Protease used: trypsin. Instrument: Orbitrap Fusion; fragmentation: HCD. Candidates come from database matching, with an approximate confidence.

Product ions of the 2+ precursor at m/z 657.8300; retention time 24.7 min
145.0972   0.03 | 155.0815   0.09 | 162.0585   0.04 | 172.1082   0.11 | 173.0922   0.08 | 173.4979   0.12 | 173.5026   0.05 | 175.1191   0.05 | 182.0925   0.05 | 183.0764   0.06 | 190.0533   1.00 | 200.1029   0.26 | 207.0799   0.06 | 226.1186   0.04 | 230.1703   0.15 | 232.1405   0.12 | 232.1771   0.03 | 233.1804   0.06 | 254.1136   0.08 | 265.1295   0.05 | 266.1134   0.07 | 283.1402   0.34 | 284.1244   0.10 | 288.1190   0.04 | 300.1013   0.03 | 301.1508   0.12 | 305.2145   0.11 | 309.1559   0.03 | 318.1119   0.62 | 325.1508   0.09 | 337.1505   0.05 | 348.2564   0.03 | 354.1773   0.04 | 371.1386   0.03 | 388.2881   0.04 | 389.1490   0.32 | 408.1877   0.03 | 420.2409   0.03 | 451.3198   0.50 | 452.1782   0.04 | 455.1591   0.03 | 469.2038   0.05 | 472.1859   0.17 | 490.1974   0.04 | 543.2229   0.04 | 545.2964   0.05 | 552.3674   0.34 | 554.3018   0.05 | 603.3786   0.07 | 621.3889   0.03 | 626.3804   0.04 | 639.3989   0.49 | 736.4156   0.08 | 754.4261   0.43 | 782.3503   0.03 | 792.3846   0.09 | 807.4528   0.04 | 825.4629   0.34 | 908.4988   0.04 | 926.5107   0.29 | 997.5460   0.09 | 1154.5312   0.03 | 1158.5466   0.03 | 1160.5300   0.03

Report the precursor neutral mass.
It comes to 1313.645 Da, via (m/z − 1.00728) × 2.

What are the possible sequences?
[+42.0106]-M[+15.9949]QATADSTK[+304.2071] (0.99)

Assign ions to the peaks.
* 451.3198 = y1+
* 552.3674 = y2+
* 639.3989 = y3+
* 754.4261 = y4+
* 825.4629 = y5+
* 926.5107 = y6+
* 997.5460 = y7+
* 190.0533 = b1+
* 318.1119 = b2+
* 389.1490 = b3+
* 490.1974 = b4+
* 621.3889 = y3-H2O+
* 736.4156 = y4-H2O+
* 807.4528 = y5-H2O+
* 908.4988 = y6-H2O+
* 554.3018 = y8-H2O++
* 254.1136 = b2-CH4SO+
* 300.1013 = b2-H2O+
* 325.1508 = b3-CH4SO+
* 371.1386 = b3-H2O+
* 472.1859 = b4-H2O+
* 543.2229 = b5-H2O+
* 162.0585 = a1+
* 145.0972 = int AT-CO
* 155.0815 = int AT-H2O
* 172.1082 = int QA-CO
* 173.0922 = int AT
* 200.1029 = int QA
* 283.1402 = int QAT-H2O
* 288.1190 = int TAD
* 301.1508 = int QAT
* 305.2145 = intact tag

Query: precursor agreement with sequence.
The m/z calculates to 657.8302, so the error is -0.2 ppm.